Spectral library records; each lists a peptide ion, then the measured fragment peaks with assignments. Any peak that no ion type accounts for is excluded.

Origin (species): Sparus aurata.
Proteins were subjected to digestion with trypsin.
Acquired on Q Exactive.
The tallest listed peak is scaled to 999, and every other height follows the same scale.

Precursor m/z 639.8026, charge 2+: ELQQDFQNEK
101.0708	999	Imm-Q
102.0548	286	a1
120.0804	421	Imm-F
129.1017	925	y1-18
130.0857	355	y1-17
147.1120	679	y1
215.1380	624	a2
225.1219	235	b2-18
258.1431	261	y2-18
353.1808	259	b3-18
390.1952	329	y3
501.2241	238	y4-17
509.7309	263	y8-18^2
665.3218	258	y5
780.3463	461	y6
908.4080	264	y7
Match probability: 0.99

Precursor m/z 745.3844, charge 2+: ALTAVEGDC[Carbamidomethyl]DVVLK
129.1020	498	y1-18
147.1124	410	y1
157.1328	478	a2
173.0916	391	int. TA
185.1281	461	b2
260.1953	284	y2
268.1649	564	b3-18
286.1758	352	b3
339.2021	430	b4-18
357.2130	306	b4
359.2650	287	y3
458.3345	300	y4
733.3896	239	y6
905.4357	713	y8
1034.4766	999	y9
1133.5393	518	y10
Match probability: 0.99

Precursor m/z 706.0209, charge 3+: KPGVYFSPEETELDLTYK
147.1124	379	y1
155.0811	257	int. PG
185.0916	187	int. SP
199.1073	233	int. PE-28
203.1021	204	int. ET-28
227.1019	480	int. PE
231.0969	285	int. ET
254.1491	277	int. PGV
310.1754	360	y2
356.1437	228	int. PEE
364.2329	174	b4-18
411.2218	361	y3
524.3062	364	y4
639.3336	462	y5
692.3752	283	b6
752.4175	660	y6
761.3948	274	b7-18
779.4063	999	b7
881.4587	452	y7
982.5063	504	y8
1005.5004	363	b9
1111.5511	334	y9
1134.5446	217	b10
Match probability: 0.99